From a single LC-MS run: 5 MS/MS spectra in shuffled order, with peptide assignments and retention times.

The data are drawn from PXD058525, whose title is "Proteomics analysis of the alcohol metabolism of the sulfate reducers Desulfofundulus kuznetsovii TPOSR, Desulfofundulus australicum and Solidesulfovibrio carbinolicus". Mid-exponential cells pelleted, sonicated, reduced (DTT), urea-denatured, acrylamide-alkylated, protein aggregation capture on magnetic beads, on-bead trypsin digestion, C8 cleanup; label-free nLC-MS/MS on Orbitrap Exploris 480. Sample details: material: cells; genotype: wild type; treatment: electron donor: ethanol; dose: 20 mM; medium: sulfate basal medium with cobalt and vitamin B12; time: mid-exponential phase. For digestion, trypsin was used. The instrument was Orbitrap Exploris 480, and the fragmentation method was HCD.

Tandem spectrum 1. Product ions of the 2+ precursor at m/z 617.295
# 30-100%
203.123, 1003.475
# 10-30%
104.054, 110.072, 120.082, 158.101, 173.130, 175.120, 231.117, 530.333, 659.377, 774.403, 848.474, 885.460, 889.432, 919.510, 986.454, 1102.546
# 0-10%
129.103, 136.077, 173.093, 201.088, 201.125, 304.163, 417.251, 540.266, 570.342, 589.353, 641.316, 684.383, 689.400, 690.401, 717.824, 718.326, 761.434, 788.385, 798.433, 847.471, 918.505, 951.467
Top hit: MVNDDELLER
Match probability: 99%
Fragment assignments:
y1 175.120
y2 304.163
y3 417.251
y4 530.333
y5 659.377
y6 774.403
y7 889.432
y8 1003.475
y9 1102.546
b2 231.117
y8-NH3 986.454
a2 203.123
Imm-M 104.054
Apparently also in the isolation window: FSLSNNGGAPLR, charge 2, m/z 616.82; its peaks: y6 570.342, y7 684.383, y8 798.433, y9 885.460
Recorded at 22.1 min

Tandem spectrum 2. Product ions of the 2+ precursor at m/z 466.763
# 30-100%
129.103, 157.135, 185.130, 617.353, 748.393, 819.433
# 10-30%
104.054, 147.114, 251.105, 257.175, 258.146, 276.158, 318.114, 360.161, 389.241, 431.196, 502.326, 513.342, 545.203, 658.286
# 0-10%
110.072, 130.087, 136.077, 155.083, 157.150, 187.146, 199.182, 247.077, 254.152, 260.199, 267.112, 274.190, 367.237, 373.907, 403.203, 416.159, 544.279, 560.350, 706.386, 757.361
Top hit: LAMDLIEK
Match probability: 99%
Fragment assignments:
y1 147.114
y2 276.158
y3 389.241
y4 502.326
y5 617.353
y6 748.393
y7 819.433
b2 185.130
b4 431.196
b5 544.279
y1-H2O 129.103
y1-NH3 130.087
y2-H2O 258.146
a2 157.135
a4 403.203
MD internal 247.077
AMD internal 318.114
MDL internal 360.161
Imm-M 104.054
Recorded at 25.3 min

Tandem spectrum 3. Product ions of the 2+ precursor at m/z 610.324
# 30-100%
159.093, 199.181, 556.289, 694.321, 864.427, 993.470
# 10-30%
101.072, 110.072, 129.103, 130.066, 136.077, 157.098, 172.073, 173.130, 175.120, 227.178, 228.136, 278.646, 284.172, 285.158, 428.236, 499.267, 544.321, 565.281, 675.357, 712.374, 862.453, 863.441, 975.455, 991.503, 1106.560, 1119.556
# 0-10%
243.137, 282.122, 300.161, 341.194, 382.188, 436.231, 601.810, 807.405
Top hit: ILEGIEENFR
Match probability: 99%
Fragment assignments:
y1 175.120
y3 436.231
y4 565.281
y5 694.321
y6 807.405
y7 864.427
y8 993.470
y9 1106.560
b2 227.178
y8-H2O 975.455
a2 199.181
prec-NH3++ 601.810
LE internal 243.137
LEG internal 300.161
Recorded at 27.9 min

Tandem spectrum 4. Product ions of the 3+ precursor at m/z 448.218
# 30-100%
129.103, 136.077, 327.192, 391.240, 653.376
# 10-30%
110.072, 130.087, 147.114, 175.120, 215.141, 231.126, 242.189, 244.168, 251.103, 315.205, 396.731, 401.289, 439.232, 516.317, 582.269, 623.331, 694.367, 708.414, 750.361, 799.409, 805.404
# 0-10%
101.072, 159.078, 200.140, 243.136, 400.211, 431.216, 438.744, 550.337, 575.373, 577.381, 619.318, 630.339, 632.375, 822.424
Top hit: IEDYQANGHAPK
Match probability: 90%
Fragment assignments:
y1 147.114
y2 244.168
y3 315.205
y6 623.331
y7 694.367
y8 822.424
b2 243.136
y1-H2O 129.103
y1-NH3 130.087
y8-NH3 805.404
a2 215.141
Imm-Q 101.072
Imm-H 110.072
Imm-Y 136.077
Recorded at 8.1 min

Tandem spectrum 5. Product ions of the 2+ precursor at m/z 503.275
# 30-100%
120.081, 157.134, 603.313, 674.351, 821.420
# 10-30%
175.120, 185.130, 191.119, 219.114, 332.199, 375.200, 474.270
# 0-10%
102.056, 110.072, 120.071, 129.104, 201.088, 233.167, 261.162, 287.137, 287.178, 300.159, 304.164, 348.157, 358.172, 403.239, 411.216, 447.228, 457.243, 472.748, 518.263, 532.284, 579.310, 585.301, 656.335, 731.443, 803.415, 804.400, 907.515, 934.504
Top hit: ALFAEVAER
Match probability: 99%
Fragment assignments:
y1 175.120
y2 304.164
y3 375.200
y4 474.270
y5 603.313
y6 674.351
y7 821.420
y7++ 411.216
y8 934.504
b2 185.130
b3 332.199
b4 403.239
b5 532.284
y2-NH3 287.137
y3-NH3 358.172
y4-NH3 457.243
y5-H2O 585.301
y6-H2O 656.335
y7-H2O 803.415
y7-NH3 804.400
a2 157.134
FA-CO internal 191.119
AE internal 201.088
FA internal 219.114
LF-CO internal 233.167
LF internal 261.162
AEV internal 300.159
FAE internal 348.157
FAEV internal 447.228
Imm-E 102.056
Imm-F 120.081
Recorded at 24.0 min